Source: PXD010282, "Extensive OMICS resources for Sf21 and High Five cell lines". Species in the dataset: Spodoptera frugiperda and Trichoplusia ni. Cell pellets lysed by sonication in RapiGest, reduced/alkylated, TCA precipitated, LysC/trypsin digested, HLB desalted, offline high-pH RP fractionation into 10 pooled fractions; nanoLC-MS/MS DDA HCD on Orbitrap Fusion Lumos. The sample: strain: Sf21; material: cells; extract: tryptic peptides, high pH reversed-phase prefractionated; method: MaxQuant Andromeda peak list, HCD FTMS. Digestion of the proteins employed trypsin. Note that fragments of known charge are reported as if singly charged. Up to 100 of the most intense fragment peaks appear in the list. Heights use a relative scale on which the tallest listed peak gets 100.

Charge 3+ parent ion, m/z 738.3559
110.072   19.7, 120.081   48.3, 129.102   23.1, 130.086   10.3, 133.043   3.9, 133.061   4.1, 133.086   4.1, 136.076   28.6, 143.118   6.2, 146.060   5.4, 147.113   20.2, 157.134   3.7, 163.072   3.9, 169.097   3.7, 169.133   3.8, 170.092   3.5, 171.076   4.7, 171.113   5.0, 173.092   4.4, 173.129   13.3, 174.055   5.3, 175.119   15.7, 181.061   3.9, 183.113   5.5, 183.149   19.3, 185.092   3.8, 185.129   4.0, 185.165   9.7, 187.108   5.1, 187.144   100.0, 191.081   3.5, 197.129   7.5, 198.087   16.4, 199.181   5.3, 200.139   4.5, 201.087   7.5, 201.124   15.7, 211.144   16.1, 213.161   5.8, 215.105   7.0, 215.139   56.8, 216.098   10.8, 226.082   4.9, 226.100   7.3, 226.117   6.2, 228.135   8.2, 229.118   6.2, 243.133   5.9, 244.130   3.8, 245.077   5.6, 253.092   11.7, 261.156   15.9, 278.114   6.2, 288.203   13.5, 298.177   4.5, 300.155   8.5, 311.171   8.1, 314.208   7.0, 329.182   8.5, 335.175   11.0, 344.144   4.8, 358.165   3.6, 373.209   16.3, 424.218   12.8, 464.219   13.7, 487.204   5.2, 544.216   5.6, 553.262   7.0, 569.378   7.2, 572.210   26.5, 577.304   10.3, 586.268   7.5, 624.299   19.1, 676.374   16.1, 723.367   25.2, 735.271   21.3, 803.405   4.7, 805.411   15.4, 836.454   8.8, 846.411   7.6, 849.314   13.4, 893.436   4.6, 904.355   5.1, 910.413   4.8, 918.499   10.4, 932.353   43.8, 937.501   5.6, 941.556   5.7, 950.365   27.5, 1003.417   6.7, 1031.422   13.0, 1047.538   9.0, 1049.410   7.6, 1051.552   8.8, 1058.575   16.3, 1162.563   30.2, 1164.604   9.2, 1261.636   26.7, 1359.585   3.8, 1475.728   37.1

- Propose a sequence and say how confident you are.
  HDDGFYNTVLNTIVAEYNK 99%

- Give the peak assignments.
  120.081: immonium F | 932.353: b8-H2O | 136.076: immonium Y | 950.365: b8 | 572.210: b5 | 723.367: y6 | 129.102: y1-H2O | 735.271: b6 | 147.113: y1 | 110.072: immonium H | 624.299: y5 | 261.156: y2 | 849.314: b7 | 1031.422: b9-H2O | 424.218: y3 | 253.092: b2 | 130.086: y1-NH3 | 836.454: y7 | 1051.552: y9 | 300.155: internal VAE | 329.182: internal LNT | 311.171: internal LNT-H2O | 314.208: internal TVL | 553.262: y4 | 544.216: a5 | 937.501: y8 | 1359.585: b12-H2O | 244.130: y2-NH3

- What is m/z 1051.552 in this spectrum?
  m/z 1051.552: y9, the last 9 residues (NTIVAEYNK), charge 1+.